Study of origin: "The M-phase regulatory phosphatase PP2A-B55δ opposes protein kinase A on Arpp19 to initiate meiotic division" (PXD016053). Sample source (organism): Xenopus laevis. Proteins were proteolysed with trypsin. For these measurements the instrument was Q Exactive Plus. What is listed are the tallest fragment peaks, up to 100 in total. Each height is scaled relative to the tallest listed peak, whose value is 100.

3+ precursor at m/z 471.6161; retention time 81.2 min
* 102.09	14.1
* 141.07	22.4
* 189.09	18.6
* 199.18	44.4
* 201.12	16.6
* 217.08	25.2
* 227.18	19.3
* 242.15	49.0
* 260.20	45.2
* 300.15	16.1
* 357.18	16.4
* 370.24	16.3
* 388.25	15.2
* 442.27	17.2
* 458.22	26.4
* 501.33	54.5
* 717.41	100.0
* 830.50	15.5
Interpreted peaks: {"y2": 260.20, "y3": 388.25, "y4": 501.33, "y6": 717.41, "y7": 830.50, "b3": 300.15, "y3-H2O": 370.24, "internal SE-CO": 189.09, "internal LL-CO": 199.18, "internal IS": 201.12, "internal SE": 217.08, "internal LL": 227.18, "internal LQ": 242.15}
Ranking:
* ADLLGLISELQLK: confident
Elemental formula: C64H113N15O20
Monoisotopic mass: 1411.8286 Da
Precursor error: -1.5 ppm
Bonds covered: 6 of 12
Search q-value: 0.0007
Precursor neutral mass: 1411.826 Da
Stretches of unproven order: A1-L3, L4-L6, S8-E9, L12-K13